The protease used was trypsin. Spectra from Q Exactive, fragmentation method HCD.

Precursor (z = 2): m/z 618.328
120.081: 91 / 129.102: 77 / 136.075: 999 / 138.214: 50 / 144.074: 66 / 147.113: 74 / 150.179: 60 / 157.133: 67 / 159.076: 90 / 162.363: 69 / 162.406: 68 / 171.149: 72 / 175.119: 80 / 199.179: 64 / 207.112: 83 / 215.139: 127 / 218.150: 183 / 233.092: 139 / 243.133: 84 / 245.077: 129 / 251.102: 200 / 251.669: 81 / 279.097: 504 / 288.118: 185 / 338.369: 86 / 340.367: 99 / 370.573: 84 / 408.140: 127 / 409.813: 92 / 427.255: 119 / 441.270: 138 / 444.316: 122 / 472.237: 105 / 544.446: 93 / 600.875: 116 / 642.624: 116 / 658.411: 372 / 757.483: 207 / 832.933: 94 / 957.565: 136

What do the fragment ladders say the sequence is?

The uncharged mass of the precursor at m/z 618.328 (2+) is 1234.641 Da.

y series, read from the C-terminus, beginning at water plus a proton (19.018):
y1 147.113: +128.095 = K
y2 218.150: +71.037 = A
y4 444.316: +226.166 = a gap consistent with L/I + L/I
y6 658.411: +214.095 = a gap that fits D + V (order open)
y7 757.483: +99.072 = V
y9 957.565: +200.082 = a gap that fits A + E (order open)
Step from the last y ion to MH+: 278.08 = a gap that fits D + Y, or M + M(+15.99) (order open)

b series | from N-terminus | start H+ (1.007):
b2 279.097: +278.090 = a gap that fits D + Y, or F + M, or M + M(+15.99) (order open)
b3 408.140: +129.043 = E

b 408.140 plus y 757.483 differs from the neutral mass plus two protons by 71.03 = A

Together the steps give [278.090 Da]EAV[214.095 Da][226.166 Da]AK, with each open stretch written as its mass.

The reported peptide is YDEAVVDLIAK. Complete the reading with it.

278.090: YD, 278.090 by calculation
214.095: VD, 214.095 by calculation
226.166: LI, 226.168 by calculation
Its calculated mass is 1234.645 Da, and the precursor gives 1234.641.

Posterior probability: 0.99
Ions assigned: 129.102 y1-H2O+ | 136.075 imm(Y) | 147.113 y1+ | 218.150 y2+ | 245.077 internal DE | 251.102 a2+ | 279.097 b2+ | 408.140 b3+ | 427.255 internal VVDL | 441.270 internal VDLI | 444.316 y4+ | 658.411 y6+ | 757.483 y7+ | 957.565 y9+